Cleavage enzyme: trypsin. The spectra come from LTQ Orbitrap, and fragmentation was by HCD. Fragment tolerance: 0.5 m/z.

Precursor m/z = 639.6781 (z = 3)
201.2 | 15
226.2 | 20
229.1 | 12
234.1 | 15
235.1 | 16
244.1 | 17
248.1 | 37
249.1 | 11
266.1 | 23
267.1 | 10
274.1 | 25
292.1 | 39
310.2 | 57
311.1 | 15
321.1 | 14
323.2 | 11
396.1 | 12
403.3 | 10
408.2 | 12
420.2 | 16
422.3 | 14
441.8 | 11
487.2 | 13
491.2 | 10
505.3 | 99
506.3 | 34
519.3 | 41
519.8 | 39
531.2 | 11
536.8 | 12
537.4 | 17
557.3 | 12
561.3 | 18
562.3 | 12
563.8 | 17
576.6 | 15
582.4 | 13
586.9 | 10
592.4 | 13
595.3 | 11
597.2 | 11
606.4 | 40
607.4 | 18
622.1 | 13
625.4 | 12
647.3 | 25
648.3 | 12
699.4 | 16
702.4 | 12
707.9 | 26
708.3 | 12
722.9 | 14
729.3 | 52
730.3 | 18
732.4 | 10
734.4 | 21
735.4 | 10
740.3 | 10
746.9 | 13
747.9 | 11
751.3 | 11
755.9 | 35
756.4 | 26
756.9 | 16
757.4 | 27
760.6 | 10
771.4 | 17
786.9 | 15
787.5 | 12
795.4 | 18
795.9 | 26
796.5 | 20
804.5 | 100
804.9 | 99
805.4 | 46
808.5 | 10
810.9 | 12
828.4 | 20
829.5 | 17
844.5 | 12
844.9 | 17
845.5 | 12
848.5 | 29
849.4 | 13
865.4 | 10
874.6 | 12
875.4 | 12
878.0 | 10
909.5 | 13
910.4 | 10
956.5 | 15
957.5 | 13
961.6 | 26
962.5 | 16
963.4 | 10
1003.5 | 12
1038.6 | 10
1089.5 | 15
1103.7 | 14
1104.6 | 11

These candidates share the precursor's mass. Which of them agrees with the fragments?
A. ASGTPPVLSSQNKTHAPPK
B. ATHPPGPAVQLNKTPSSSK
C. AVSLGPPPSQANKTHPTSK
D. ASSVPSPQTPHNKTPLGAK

Selected: B, ATHPPGPAVQLNKTPSSSK.

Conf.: very high
Identified fragments: {"804.5": "y16^2", "505.3": "y5", "310.2": "b3", "729.3": "b8", "606.4": "y6", "292.1": "b3-H2O", "755.9": "y15^2 or b15^2", "506.3": "y5 M+1", "848.5": "y8", "961.6": "y9", "734.4": "y7", "828.4": "b9", "607.4": "y6 M+1", "561.3": "b6", "730.3": "b8 M+1", "962.5": "y9 M+1", "234.1": "y2", "956.5": "b10", "1089.5": "y10", "321.1": "y3", "487.2": "y5-H2O or b5-NH3", "592.4": "b12^2", "849.4": "y8 M+1", "408.2": "y4", "735.4": "y7 M+1"}